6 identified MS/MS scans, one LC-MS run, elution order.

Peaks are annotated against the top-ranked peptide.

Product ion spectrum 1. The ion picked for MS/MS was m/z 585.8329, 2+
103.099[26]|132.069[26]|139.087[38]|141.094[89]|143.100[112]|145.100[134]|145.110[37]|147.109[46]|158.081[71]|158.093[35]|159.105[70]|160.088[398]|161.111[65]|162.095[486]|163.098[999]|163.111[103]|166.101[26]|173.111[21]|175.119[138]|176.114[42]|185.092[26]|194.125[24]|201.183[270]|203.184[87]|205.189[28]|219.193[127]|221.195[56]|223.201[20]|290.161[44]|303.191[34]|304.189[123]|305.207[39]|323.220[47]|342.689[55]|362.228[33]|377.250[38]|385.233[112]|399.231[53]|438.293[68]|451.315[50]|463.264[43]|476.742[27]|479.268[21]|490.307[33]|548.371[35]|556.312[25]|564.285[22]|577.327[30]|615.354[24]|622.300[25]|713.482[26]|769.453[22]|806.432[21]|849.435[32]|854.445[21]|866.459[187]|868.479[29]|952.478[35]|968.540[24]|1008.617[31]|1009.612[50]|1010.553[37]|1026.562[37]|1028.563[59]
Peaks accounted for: y1 175.119, b1 362.228, b4^2 342.689, b5^2 399.231, b6^2 463.264, y1-NH3 158.093, precursor-NH3^2 577.327
Ranking:
- [+304.2054]-GHQGLQAR (confidence 85%)
- [+304.2054]-GHGQLQAR (confidence 5%)
These differ by one swap of neighbours.

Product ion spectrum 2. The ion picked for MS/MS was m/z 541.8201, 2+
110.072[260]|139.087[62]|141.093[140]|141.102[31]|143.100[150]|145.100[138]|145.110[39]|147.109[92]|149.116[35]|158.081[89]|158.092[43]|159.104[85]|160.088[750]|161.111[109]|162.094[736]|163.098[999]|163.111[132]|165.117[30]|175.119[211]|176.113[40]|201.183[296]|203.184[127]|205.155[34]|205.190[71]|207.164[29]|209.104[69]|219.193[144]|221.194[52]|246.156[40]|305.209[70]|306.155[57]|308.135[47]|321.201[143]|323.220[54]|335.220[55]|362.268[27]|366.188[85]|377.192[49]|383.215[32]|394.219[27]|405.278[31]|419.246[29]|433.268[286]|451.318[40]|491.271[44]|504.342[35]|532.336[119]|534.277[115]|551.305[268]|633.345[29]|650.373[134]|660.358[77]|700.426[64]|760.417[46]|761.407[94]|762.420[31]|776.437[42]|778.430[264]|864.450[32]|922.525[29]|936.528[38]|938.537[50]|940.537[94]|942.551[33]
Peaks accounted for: y1 175.119, y2 246.156, y3 383.215, y5 551.305, y6 650.373, b1 433.268, b2 532.336, b4 700.426, b5^2 419.246, y1-NH3 158.092, y3-NH3 366.188, y5-NH3 534.277, y6-NH3 633.345, a1 405.278, a2 504.342, int(PAH) 306.155, int(PAHA) 377.192, H immonium 110.072
Ranking:
- [+304.2054]-QVPAHAR (confidence 98%)

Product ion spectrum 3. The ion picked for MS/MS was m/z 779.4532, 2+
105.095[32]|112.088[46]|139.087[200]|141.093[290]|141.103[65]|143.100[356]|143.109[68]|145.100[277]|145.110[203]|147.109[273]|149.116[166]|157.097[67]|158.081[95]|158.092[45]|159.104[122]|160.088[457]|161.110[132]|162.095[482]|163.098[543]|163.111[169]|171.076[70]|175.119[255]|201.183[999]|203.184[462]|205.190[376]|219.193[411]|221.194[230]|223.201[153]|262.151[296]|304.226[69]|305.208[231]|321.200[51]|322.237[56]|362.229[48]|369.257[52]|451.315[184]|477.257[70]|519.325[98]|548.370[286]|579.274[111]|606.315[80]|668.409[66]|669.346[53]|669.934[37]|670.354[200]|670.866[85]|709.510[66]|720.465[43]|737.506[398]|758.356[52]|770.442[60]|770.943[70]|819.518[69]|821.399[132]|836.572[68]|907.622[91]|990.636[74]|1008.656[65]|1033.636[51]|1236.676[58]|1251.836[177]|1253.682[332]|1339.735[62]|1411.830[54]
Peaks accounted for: y1 175.119, y2 262.151, y5 579.274, y7 821.399, b1 737.506, y1-NH3 158.092, a1 709.510, precursor-H2O^2 770.442, precursor-NH3^2 770.943, R-NH3 immonium 112.088
Ranking:
- [+304.2054]-K[+304.2054]LESTESR (confidence 90%)

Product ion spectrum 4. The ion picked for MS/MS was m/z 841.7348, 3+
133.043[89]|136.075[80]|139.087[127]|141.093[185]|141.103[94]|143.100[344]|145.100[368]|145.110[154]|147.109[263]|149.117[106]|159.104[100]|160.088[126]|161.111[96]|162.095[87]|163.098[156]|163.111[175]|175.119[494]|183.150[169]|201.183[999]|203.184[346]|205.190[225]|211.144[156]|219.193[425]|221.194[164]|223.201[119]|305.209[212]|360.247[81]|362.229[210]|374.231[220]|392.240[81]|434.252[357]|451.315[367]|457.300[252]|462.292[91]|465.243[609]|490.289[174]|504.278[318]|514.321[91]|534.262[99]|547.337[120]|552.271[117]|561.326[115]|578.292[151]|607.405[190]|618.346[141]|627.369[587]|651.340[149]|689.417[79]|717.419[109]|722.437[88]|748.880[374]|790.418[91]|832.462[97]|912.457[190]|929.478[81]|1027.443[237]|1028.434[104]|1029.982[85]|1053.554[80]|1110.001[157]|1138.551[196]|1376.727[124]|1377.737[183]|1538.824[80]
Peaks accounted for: y1 175.119, y4 504.278, y8 929.478, y10^2 578.292, y13^2 748.880, y18^2 1029.982, b1 465.243, b2 552.271, b3 651.340, b6 1027.443, y8-NH3 912.457, y10-NH3 1138.551, b2-H2O 534.262, C(cam) immonium 133.043
Ranking:
- [+304.2054]-C[+57.0215]SVC[+57.0215]SEPIMPEPGRDETVR (confidence 90%)

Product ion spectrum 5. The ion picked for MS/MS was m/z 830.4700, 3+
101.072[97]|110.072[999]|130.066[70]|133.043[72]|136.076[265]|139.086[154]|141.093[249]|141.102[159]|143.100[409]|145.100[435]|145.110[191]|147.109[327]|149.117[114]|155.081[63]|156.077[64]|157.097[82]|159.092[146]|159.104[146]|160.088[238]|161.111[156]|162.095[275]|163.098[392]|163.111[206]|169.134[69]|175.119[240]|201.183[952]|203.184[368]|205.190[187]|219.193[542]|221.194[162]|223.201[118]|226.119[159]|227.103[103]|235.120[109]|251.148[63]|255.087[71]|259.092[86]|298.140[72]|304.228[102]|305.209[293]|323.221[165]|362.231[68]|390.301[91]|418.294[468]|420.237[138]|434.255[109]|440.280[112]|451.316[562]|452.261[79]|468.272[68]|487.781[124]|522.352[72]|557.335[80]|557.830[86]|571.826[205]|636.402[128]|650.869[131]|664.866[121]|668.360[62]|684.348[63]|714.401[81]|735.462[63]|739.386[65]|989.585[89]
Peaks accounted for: y1 451.316, y2 522.352, y4 735.462, b1 418.294, a1 390.301, Q immonium 101.072, H immonium 110.072, intact tag 305.209
Ranking:
- [+304.2054]-LPQFGISTPGSDLHVNAK[+304.2054] (confidence 90%)

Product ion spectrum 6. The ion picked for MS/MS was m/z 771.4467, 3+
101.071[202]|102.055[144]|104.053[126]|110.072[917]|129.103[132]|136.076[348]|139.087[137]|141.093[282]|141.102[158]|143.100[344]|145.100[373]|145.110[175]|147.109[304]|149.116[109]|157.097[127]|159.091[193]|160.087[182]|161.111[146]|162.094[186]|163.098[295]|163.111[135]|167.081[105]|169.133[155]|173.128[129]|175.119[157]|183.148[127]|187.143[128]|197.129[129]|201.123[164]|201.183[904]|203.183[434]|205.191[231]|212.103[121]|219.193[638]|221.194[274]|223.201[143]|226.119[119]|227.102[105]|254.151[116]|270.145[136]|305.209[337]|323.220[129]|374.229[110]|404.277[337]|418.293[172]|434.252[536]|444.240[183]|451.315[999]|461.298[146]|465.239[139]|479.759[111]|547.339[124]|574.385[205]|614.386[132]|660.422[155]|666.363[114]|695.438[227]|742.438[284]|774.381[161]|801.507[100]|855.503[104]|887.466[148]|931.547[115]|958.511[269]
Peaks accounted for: y1 451.315, y2 614.386, y4 742.438, y5 855.503, b1 434.252, b5 774.381, b6 887.466, b7 958.511, y16-NH3^2 931.547, E immonium 102.055, Y immonium 136.076, intact tag 305.209
Ranking:
- [+304.2054]-EPGEGLAVTVSLIGAYK[+304.2054] (confidence 90%)

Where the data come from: The sample was taken from Homo sapiens. The study looks for proteins that differ in uterosacral ligament connective tissue between women with pelvic organ prolapse and control women. Tissue from four prolapse patients and four controls was labelled with iTRAQ, and the labelled samples were pooled and analysed together; candidates were checked by western blot. Sample details: material: uterosacral ligament connective tissue. Enzyme: trypsin. Source instrument: Q Exactive.